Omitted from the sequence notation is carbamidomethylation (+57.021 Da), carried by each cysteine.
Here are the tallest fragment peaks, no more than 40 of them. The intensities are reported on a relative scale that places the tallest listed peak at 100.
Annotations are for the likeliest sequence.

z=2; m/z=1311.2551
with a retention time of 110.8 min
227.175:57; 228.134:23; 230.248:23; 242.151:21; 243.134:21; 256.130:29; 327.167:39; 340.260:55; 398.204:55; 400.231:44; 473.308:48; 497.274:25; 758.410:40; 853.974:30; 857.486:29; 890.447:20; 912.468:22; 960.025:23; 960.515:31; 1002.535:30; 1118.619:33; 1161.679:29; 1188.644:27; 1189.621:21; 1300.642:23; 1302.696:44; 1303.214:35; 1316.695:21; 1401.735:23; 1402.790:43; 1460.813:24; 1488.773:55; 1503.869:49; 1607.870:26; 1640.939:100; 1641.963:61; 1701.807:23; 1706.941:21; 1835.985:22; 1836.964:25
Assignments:
227.18	b2
228.13	internal NL
242.15	internal IQ
340.26	b3
473.31	y4
853.97	b15^2
960.03	b17-H2O^2
960.52	b17-NH3^2
1118.62	b10
1161.68	y10
1188.64	b21^2
1460.81	b13
1503.87	y13
1607.87	b14
1640.94	y14
1706.94	b15
1835.99	b16
Top hit: ILLIQDDAVHTLQFVETLVNLVK
Reliability: 0.90
Theoretical neutral mass: 2620.4840 Da
Precursor error: +4.4 ppm
Bond coverage: 10 of 22
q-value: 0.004
Precursor neutral mass: 2620.496 Da

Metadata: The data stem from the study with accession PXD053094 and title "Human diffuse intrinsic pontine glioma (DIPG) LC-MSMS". Source organism: Homo sapiens. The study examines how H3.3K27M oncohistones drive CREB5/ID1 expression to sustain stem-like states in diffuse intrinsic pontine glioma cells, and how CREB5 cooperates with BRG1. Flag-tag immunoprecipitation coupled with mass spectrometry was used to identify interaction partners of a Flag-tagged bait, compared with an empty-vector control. Conditions of this sample: material: anti-Flag immunoprecipitate from whole-cell lysate; extract: Flag affinity pull-down, SDS-PAGE gel bands. Protein digestion was performed with trypsin. MS/MS on Q Exactive HF, fragmentation by HCD.